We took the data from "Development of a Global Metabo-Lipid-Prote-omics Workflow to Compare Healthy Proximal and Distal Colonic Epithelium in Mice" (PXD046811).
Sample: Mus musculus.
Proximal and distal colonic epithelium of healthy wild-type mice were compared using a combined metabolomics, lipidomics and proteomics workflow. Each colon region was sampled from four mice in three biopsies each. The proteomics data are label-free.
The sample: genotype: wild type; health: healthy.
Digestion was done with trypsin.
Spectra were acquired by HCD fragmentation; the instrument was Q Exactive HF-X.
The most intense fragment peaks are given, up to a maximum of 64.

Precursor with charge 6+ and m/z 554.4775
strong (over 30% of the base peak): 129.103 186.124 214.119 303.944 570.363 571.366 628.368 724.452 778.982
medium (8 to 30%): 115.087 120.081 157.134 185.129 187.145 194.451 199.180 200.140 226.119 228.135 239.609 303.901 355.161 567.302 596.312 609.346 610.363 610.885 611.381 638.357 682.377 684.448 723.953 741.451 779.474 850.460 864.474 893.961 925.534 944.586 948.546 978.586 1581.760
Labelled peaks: 120.081: F immonium; 129.103: y1-H2O; 186.124: b2; 355.161: int PQE; 567.302: y14 3+; 596.312: y15 3+; 610.363: b6-H2O; 628.368: b6; 682.377: int PQEITL; 741.451: b7; 850.460: y14 2+; 893.961: y15 2+; 948.546: y8
Top candidate: KGELSIIPQEITLLSPC[Carbamidomethyl]LHMLPHLHFGLK - 0.60